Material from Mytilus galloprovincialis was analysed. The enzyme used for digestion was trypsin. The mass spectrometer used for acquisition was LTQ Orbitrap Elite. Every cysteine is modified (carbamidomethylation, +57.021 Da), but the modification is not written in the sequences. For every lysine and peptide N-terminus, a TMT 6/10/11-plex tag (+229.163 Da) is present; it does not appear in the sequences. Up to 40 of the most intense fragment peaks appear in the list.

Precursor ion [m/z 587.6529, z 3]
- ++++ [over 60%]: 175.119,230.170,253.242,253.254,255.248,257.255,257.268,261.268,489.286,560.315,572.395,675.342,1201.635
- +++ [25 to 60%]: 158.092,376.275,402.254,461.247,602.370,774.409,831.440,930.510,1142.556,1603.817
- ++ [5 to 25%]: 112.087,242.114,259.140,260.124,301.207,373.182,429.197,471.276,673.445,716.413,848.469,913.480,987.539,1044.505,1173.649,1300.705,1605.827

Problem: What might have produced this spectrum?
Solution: ATSLNDRVDVANTR (prob. 0.99)

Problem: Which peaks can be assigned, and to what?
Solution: 112.087 is immonium R-17 | 158.092 is y1-17 | 175.119 is y1 | 230.170 is cleaved tag | 259.140 is y2-17 | 301.207 is b1 | 373.182 is y3-17 | 402.254 is b2 | 461.247 is y4 | 471.276 is b3-18 | 489.286 is b3 | 560.315 is y5 | 602.370 is b4 | 675.342 is y6 | 716.413 is b5 | 774.409 is y7 | 831.440 is b6 | 913.480 is y8-17 | 930.510 is y8 | 987.539 is b7 | 1142.556 is y10-17 | 1201.635 is b9 | 1300.705 is b10

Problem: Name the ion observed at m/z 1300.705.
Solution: The m/z 1300.705 peak is b10, meaning the first 10 residues (ATSLNDRVDV), charge 1+.

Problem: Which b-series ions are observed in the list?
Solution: b1, b2, b3, b4, b5, b6, b7, b9 and b10.

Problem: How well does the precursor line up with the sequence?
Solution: m/z (calc) = 587.6533; error = -0.6 ppm.

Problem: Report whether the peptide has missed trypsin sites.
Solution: Yes; the enzyme missed 1, after R7.